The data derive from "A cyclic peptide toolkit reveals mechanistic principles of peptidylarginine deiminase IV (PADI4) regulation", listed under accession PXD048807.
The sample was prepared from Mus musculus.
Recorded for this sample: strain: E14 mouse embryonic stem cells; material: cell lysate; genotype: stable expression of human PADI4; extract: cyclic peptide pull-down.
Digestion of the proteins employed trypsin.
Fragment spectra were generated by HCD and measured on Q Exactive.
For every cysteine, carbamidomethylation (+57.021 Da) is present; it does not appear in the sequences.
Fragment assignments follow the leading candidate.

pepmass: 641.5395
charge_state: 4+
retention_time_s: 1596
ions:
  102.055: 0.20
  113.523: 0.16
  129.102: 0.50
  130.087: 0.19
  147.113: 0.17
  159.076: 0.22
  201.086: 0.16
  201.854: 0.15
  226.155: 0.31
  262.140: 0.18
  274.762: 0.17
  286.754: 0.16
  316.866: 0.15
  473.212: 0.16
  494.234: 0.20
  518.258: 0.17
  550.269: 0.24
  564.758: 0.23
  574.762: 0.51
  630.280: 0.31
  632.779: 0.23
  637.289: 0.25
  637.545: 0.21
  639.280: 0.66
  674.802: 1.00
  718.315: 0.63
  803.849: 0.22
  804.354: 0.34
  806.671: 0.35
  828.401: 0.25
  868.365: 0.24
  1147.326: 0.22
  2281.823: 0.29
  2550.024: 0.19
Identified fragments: y1 +K at 147.113, y2 +D at 262.140, y10^2 at 574.762, y11^2 +E at 639.280, y12^2 +A at 674.802, y13^2 +S at 718.315, y15^2 +GN at 803.849, y16^2 +E at 868.365, b2 +KP at 226.155, b7 at 828.401, b10^2 +EGN at 564.758, y1-18 at 129.102, y1-17 at 130.087, y11-18^2 at 630.280, precursor-17^4 at 637.289, int SA at 159.076, int AE at 201.086, E immonium at 102.055, precursor-17^4+i at 637.545, y15^2+i at 804.354
Peptide candidates:
  KPKEESEEGNSAESAAEERDQDK - 0.90
Bond coverage: 9 of 22 | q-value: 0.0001 | Protein: DNA (cytosine-5)-methyltransferase 1 (Dnmt1, P13864) | Location: 177-199 | Neutral mass: 2562.129 Da | Order not shown by the fragments: K1-P2, K3-E7, G9-N10, S14-Q21